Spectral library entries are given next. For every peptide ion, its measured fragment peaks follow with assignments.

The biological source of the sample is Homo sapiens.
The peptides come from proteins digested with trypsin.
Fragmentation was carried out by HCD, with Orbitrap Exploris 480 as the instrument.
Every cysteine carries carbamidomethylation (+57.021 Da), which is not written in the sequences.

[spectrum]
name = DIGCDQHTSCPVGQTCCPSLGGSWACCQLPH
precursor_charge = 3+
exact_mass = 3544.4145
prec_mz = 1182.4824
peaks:
(253.130,76) "y2"
(319.140,46) "y5-NH3 2+"
(366.215,10) "y3"
(432.224,15)
(434.225,34)
(547.311,14)
(654.306,12) "y5"
(660.400,17)
(785.351,28) "y14 2+"
(814.334,24) "y6"
(826.312,10) "b7"
(852.903,11)
(865.370,10) "y15 2+"
(885.372,27) "y7"
(909.449,10)
(911.467,15)
(927.356,12) "b8"
(966.995,12)
(996.391,10) "b9-H2O"
(1003.538,12)
(1004.536,16)
(1014.391,12) "b9"
(1020.392,10)
(1023.537,13)
(1071.448,21) "y8"
(1118.549,48)
(1119.551,66)
(1156.410,15) "b10-H2O"
(1158.471,17) "y9"
(1165.568,12)
(1173.587,46)
(1174.083,100)
(1176.423,12)
(1184.119,23)
(1215.505,23) "y10"
(1244.659,10)
(1245.640,61)
(1246.640,73)
(1272.526,80) "y11"
(1317.571,12)
(1360.671,13)
(1361.663,17)
(1370.551,57) "b12"
(1385.617,15) "y12"
(1427.577,14) "b13"
(1472.647,10) "y13"
(1475.694,18)
(1476.693,28)
(1477.672,14)
(1555.628,26) "b14"
(1569.695,64) "y14"
(1603.797,17)
(1604.791,31)
(1656.679,10) "b15"
(1704.789,16)
(1717.880,13)
(1729.736,11) "y15"
(1730.717,11)
(1803.913,10)
(1804.907,22)
(1816.750,10)
(1817.783,14)
(1930.969,17)
(1976.751,14) "b17"
Match confidence: confident, 99%

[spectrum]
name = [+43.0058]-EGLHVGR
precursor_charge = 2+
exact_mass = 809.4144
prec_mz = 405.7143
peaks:
(86.097,42) "imm. L/I"
(101.071,6)
(102.055,15) "imm. E"
(104.053,4)
(110.071,25) "imm. H"
(120.081,12)
(129.066,8)
(129.102,30)
(130.068,3)
(130.087,13)
(136.076,28)
(141.066,3)
(145.061,3) "a1"
(147.077,4)
(147.113,32)
(158.093,3) "y1-NH3"
(159.092,3)
(173.056,5) "b1"
(173.129,32)
(175.119,14) "y1"
(186.088,6)
(193.098,3)
(196.145,3)
(201.124,7)
(223.156,4)
(226.370,26)
(230.078,6) "b2"
(232.141,10) "y2"
(234.146,5)
(234.638,21) "y4 2+"
(240.099,5)
(241.102,7)
(249.160,6)
(251.151,3)
(258.110,3)
(259.113,7)
(259.150,4)
(276.176,7)
(291.180,3) "y5 2+"
(299.172,3)
(310.179,4)
(319.691,6) "y6 2+"
(331.209,14) "y3"
(370.178,7)
(375.207,17)
(383.206,3)
(384.213,10)
(387.207,100)
(397.202,10) "prec-NH3 2+"
(468.269,17) "y4"
(518.277,3)
(519.260,3)
(520.286,3)
(533.284,3)
(536.285,3)
(586.332,4)
(608.347,5)
(609.344,15)
(631.314,3)
(638.376,7) "y6"
(649.375,3)
(682.317,8)
(798.434,3)
(799.438,3)
Match confidence: probable, 90%